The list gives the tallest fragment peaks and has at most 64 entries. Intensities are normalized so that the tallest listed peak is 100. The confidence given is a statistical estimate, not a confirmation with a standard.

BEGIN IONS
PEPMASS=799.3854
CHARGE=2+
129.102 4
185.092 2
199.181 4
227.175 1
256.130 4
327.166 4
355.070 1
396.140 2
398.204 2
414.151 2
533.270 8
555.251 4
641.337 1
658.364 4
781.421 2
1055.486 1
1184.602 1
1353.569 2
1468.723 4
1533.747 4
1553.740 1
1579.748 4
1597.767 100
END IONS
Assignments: 658.364: y5; 185.092: b2; 256.130: b3; 327.166: b4; 398.204: b5; 641.337: y5-NH3; 1055.486: y11-NH3; 1597.767: precursor
Ranking:
1) (+42.01)-AAAAAQGGGGGEPRRTE - 90%
PTMs: acetylation on the N-terminus; Chemical formula: C63H104N24O25; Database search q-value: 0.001; Protein match: Mitogen-activated protein kinase 3 (MAPK3, P27361); Protein positions: 2-18; Taxon: Homo sapiens; Precursor neutral mass: 1596.756 Da

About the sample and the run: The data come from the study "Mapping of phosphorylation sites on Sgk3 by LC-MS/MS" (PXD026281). The sample comes from Homo sapiens. The study maps phosphorylation sites on recombinant human Sgk3 kinase purified from two expression hosts, insect Sf9 cells and human HEK 293T cells, to check stimulation loop, turn motif and hydrophobic motif phosphorylation. Each purified protein was digested with GluC and analysed by LC-MS/MS. Affinity- and ion-exchange-purified Sgk3 was reduced, alkylated with iodoacetamide, digested with GluC in urea/ammonium bicarbonate, and desalted on C18 stagetips. Nano-LC on a C18 column with a 60 min gradient, then data-dependent HCD on a Q Exactive HF or HF-X. Conditions of this sample: strain: HEK 293T cells (expression host); material: purified recombinant Sgk3 protein; extract: GluC digest. The protease here was Glu-C. The software merged each recognised isotope cluster into one peak at charge 1.